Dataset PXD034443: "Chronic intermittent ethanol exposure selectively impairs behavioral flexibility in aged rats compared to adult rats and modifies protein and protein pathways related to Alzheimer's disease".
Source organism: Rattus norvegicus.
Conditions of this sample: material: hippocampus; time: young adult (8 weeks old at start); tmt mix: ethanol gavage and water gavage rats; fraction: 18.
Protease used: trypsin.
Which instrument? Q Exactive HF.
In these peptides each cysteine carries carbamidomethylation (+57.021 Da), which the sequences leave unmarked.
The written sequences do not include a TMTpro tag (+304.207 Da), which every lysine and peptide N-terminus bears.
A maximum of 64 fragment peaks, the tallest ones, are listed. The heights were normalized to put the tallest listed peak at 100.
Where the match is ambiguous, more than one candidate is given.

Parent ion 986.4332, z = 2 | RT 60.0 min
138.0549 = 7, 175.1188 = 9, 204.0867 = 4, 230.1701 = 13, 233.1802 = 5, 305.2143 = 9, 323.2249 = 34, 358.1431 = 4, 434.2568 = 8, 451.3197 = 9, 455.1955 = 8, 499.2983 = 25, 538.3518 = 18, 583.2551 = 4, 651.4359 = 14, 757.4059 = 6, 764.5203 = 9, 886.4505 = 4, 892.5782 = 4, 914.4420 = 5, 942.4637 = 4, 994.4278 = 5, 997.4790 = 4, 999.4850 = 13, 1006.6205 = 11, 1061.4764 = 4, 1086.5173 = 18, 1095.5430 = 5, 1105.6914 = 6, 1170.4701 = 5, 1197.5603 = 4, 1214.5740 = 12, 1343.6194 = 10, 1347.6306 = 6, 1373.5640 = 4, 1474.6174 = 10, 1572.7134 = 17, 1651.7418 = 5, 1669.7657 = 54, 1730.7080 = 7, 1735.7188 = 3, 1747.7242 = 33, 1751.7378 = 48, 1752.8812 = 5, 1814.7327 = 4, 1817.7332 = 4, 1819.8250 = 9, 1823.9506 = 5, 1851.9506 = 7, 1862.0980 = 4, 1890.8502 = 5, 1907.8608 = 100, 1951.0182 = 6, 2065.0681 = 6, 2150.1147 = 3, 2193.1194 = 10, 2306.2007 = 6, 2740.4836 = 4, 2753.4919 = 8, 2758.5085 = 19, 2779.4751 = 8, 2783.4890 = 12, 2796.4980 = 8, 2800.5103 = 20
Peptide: ETSYEM[+15.9949]MMQCVSR
Confidence: fairly high, 85%
Next best: nothing close
Mods: oxidation on M6
Source protein: Mitochondrial carrier homolog 1 (Mtch1, B0BN30)
Location: 197-209
Observed mass: 1970.852 Da
Stretches of unproven order: T2-E5, M7-S12
Peak labels: 175.1188 = y1; 434.2568 = b1; 914.4420 = b5; 1061.4764 = b6; 994.4278 = y8-64; 1373.5640 = y11-64; 1474.6174 = y12-64; 997.4790 = b6-64; 886.4505 = a5; 305.2143 = cleaved tag